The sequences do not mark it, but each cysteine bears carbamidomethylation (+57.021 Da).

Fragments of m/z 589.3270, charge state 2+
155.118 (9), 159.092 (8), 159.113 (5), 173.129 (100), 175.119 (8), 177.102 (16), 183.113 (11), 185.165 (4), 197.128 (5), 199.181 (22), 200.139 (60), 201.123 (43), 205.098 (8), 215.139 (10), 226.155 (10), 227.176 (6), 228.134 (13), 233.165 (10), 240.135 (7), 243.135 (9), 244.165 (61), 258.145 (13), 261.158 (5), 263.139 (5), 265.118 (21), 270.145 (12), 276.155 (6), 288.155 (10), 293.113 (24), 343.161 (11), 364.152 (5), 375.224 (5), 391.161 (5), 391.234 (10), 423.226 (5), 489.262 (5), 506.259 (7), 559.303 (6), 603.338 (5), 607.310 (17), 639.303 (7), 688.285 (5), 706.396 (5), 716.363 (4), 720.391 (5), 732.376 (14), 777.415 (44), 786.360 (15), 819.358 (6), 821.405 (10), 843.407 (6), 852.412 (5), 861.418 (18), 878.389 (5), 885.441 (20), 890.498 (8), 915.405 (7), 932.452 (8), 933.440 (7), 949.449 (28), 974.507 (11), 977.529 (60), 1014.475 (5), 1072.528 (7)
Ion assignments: 173.129 [a2]; 244.165 [y2]; 977.529 [y9]; 777.415 [y7]; 201.123 [b2]; 607.310 [y5]; 258.145 [int SIG]; 270.145 [b3-H2O]; 183.113 [b2-H2O]; 288.155 [b3]; 226.155 [y2-H2O]; 391.234 [y3]; 890.498 [y8]; 240.135 [int SIG-H2O]; 364.152 [int SEF]; 720.391 [y6]
Possible identities:
1. TVSIGISEFPK	99%
Calculated monoisotopic mass: 1176.6390 Da; Bond coverage: 7 of 10; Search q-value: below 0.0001; From protein: GGDEF domain-containing protein (aq_563, O66835); Neutral mass: 1176.639 Da
Likely co-fragmented peptide: GFLEEVEVEK/2 at m/z 589.80, with 205.098 [b2]; 276.155 [y2]; 375.224 [y3]; 603.338 [y5]; 732.376 [y6]; 861.418 [y7]; 974.507 [y8]

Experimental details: Material from Aquifex aeolicus was analysed. Recorded for this sample: strain: VF5; material: cells; medium: SME mineral medium with thiosulfate under H2/CO2; time: late exponential phase; extract: total protein extract (5% SDS), S-Trap digestion. Enzymatic digestion was performed using trypsin. MS/MS on Q Exactive, fragmentation by HCD.